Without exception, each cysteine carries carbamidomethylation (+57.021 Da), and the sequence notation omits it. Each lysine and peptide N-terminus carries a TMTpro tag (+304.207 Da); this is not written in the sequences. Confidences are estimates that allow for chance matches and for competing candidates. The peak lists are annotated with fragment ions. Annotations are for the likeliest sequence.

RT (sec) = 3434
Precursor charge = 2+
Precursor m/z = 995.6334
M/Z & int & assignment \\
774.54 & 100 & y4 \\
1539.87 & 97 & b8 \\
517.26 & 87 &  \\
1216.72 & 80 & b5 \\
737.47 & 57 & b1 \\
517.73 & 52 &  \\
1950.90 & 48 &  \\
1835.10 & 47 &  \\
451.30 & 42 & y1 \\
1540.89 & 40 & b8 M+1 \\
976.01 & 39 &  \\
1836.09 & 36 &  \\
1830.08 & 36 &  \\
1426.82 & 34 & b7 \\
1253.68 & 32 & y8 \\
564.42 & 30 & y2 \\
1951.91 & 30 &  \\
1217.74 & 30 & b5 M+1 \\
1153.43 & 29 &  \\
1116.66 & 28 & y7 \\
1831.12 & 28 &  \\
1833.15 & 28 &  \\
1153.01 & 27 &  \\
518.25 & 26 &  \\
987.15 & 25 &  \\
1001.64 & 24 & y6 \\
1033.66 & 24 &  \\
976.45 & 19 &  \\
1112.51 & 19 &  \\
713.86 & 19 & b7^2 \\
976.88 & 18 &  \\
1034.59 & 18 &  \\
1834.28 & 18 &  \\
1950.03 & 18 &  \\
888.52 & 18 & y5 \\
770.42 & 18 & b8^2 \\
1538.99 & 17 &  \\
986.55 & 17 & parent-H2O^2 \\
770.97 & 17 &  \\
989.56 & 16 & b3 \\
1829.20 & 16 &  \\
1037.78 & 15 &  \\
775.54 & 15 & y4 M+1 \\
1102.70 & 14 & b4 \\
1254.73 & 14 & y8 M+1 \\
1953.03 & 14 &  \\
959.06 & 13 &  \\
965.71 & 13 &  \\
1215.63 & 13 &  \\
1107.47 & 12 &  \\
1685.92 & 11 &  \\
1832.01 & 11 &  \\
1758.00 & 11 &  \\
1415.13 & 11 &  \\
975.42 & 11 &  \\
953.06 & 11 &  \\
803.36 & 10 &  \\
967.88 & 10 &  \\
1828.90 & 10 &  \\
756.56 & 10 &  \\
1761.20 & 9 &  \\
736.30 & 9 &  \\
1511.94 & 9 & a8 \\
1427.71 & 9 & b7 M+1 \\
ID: KHDLNPLIK
Est. probability: 99%
Close rivals: n/a
Theoretical neutral mass: 1989.2557 Da | Matched intensity: 44% | Bonds covered: 7 of 8 | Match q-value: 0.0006 | From protein: Cation-independent mannose-6-phosphate receptor (IGF2R, F6RDI1) | Location: 183-191 | Observed mass: 1989.252 Da

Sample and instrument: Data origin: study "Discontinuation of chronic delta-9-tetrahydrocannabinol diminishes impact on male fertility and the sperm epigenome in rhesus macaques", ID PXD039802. Organism of origin: Macaca mulatta. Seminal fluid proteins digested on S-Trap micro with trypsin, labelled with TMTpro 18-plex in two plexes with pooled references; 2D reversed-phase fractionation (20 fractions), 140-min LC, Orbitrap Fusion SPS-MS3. Sample conditions: run type: fraction series; material: seminal fluid; mixed conditions: pre-THC, moderate THC, heavy THC and post-discontinuation samples plus pooled reference. The peptides result from digestion with trypsin. Instrument = Orbitrap Fusion. MS2 resolution: low (0.5 m/z tolerance).